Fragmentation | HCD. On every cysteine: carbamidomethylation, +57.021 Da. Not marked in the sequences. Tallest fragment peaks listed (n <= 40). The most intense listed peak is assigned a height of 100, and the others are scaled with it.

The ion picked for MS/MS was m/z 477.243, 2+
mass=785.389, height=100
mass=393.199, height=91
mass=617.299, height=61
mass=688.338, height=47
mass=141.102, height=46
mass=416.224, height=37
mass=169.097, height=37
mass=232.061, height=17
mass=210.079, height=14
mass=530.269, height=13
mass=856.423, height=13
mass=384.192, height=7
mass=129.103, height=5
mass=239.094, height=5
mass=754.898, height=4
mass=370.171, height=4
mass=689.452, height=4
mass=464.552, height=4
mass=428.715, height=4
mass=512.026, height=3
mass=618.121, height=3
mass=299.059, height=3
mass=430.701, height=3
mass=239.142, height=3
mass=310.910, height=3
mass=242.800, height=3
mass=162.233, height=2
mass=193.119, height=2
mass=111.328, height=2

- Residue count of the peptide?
  10 residues.

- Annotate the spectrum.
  {"416.224": "y4+", "530.269": "y5+ +N", "617.299": "y6+ +S", "688.338": "y7+ +A", "785.389": "y8+ +P", "393.199": "y8++", "856.423": "y9+ +A", "428.715": "y9++", "169.097": "b2+ +PA", "384.192": "y8-H2O++", "141.102": "a2+", "370.171": "PASN internal"}

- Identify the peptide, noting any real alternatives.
  1) PAPASNPSGR (prob. 99%)

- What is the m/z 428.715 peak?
  Assignment for m/z 428.715: y9++, i.e. the last 9 residues (APASNPSGR), charge 2+.

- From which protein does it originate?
  TOM1-like protein 2 (TOM1L2, Q6ZVM7), residues 485 to 494.

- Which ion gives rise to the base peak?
  It is y8+ at m/z 785.389: the last 8 residues (PASNPSGR), charge 1+.

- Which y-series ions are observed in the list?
  y4, y5, y6, y7, y8 and y9.